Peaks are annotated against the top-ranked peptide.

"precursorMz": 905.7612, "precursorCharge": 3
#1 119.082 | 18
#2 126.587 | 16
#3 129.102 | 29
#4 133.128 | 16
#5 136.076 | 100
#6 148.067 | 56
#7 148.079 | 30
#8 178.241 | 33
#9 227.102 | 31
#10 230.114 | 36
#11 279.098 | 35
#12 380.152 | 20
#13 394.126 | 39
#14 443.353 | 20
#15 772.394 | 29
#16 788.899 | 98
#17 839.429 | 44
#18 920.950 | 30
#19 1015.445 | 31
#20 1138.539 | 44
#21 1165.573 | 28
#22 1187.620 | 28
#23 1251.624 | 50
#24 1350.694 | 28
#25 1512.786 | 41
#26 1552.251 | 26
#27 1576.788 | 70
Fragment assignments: y9+ 1138.539, y10+ +L 1251.624, y11+ +V 1350.694, y13+ +PE 1576.788, y13++ 788.899, y14++ +T 839.429, y15++ +Y 920.950, y1-H2O+ 129.102, y10-CH4SO+ 1187.620, y13-CH4SO+ 1512.786, internal PE 227.102, internal YD 279.098, internal YDD 394.126, immonium Y 136.076
Candidate peptides:
- (-17.03)-QVYDDGTLYTPEVLDM(+15.99)TTEELRK | 0.90
Molecular formula: C118H183N27O44S | Calculated mass: 2714.2633 Da | Share of listed intensity explained: 65% | Protein: Large ribosomal subunit protein uL10 (rplp-0, Q93572) | Measured neutral mass: 2714.262 Da | Order not fixed by the main ion series: Q1-L8, P11-E12, D15-K23

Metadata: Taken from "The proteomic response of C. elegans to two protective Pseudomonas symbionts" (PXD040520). This sample is of Caenorhabditis elegans origin. Sample details: material: whole body; genotype: wild type; treatment: Escherichia coli OP50 (control); time: 12 h post L4 (young adult); medium: peptone-free medium plates. The digest was prepared with trypsin. The measurements used Orbitrap Fusion Lumos as the mass spectrometer and HCD for fragmentation.